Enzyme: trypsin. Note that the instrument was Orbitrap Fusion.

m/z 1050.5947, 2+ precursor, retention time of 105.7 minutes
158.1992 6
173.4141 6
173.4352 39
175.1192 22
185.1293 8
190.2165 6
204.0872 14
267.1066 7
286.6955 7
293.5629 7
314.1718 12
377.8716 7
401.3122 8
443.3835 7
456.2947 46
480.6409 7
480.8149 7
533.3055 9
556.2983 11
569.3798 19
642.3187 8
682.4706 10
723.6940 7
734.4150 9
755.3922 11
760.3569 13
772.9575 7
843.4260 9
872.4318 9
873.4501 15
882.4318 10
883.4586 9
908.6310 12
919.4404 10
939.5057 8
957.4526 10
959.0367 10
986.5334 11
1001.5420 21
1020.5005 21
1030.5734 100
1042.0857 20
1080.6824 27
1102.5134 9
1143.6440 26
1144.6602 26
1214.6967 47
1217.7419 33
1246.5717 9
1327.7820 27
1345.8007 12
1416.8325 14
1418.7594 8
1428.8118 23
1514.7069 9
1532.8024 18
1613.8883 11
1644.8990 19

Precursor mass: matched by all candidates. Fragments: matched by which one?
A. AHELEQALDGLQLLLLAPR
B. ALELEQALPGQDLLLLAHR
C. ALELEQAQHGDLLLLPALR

C
b and y ions matched: 6 for A, 8 for B and 17 for C.

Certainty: 0.99
Annotated peaks: y4+ (456.2947), y11+ (1217.7419), y12-H2O+ (1327.7820), y10+ (1080.6824), y1+ (175.1192), b9+ (1020.5005), parent-NH3++ (1042.0857), y5+ (569.3798), b15+ (1644.8990), y13+ (1416.8325), y8+ (908.6310), b3+ (314.1718), y12+ (1345.8007), b7+ (755.3922), b5+ (556.2983), y6+ (682.4706), b8+ (883.4586), b2+ (185.1293), y14++ (772.9575)